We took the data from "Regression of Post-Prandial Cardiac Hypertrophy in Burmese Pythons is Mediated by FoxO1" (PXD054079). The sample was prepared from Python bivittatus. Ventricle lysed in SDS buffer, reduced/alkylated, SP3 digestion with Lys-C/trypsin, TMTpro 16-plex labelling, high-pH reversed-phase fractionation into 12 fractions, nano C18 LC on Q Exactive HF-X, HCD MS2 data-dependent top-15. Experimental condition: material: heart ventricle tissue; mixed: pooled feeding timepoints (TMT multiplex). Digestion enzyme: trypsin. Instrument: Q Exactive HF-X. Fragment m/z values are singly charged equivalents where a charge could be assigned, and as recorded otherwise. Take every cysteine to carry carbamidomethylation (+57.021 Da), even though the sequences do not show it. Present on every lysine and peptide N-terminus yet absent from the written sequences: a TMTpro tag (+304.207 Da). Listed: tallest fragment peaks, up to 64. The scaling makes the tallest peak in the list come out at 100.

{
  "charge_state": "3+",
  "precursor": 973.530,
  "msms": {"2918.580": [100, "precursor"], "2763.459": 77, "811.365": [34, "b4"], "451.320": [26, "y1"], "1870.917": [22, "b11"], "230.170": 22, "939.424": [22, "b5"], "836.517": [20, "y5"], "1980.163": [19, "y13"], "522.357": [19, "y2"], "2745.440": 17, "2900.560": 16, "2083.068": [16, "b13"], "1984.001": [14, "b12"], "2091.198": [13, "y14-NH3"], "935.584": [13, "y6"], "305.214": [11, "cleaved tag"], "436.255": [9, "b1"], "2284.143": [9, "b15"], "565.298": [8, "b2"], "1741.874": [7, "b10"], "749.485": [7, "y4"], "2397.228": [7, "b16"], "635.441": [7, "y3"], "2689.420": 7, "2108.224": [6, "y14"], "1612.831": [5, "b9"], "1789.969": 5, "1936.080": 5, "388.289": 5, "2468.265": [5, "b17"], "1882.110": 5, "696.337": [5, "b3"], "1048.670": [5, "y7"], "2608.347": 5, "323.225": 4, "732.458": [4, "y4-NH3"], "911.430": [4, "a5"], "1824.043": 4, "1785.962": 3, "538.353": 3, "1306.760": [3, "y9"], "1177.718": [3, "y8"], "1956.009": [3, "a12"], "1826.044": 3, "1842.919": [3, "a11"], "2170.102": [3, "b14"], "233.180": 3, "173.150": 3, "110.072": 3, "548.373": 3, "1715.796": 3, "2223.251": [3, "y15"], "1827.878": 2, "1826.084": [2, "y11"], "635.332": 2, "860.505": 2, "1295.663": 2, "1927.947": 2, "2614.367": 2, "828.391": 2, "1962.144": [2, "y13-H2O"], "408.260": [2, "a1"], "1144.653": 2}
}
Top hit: MEMDQPGSKEEIVSNLAK
How sure: firm
Other contenders: n/a
Mods: only the fixed ones
Elemental formula: C107[13C]21H215N25[15N]6O40S2
Monoisotopic mass: 2917.5711 Da
Intensity explained: 68%
Measured neutral mass: 2917.568 Da
Stretches of unproven order: P6-G7, S8-K9